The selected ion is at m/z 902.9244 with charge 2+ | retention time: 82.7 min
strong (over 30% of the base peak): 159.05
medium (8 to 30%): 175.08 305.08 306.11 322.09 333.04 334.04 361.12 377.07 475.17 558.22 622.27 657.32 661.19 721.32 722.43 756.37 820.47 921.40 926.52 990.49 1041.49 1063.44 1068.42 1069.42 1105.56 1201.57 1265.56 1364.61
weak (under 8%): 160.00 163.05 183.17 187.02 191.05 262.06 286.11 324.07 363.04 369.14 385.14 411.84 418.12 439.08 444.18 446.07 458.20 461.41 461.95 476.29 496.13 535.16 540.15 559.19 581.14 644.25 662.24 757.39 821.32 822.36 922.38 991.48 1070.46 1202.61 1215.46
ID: [+43.0058]-FWYC[+57.0215]DGIVVM[+15.9949]NTLK, probability 90%
Modifications: carbamylation on the N-terminus, carbamidomethylation on C4 and oxidation on M10
Elemental formula: C82H121N19O23S2
Calculated monoisotopic mass: 1803.8324 Da
Mass error: +1.0 ppm
Cleavages seen: 10 of 13
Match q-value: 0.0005
Observed mass: 1803.834 Da
Fragment annotation:
  159.05 Imm-W
  163.05 a1+
  191.05 b1+
  361.12 y3+
  377.07 b2+
  475.17 y4+
  540.15 b3+
  622.27 y5+
  721.32 y6+
  722.43 y6+ 13C
  820.47 y7+
  821.32 y7+ 13C
  990.49 y9+
  991.48 y9+ 13C
  1105.56 y10+
  1265.56 y11+

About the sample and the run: Proteolysis was carried out with trypsin. Fragmentation technique: HCD. MS2 resolution: low (0.5 m/z tolerance).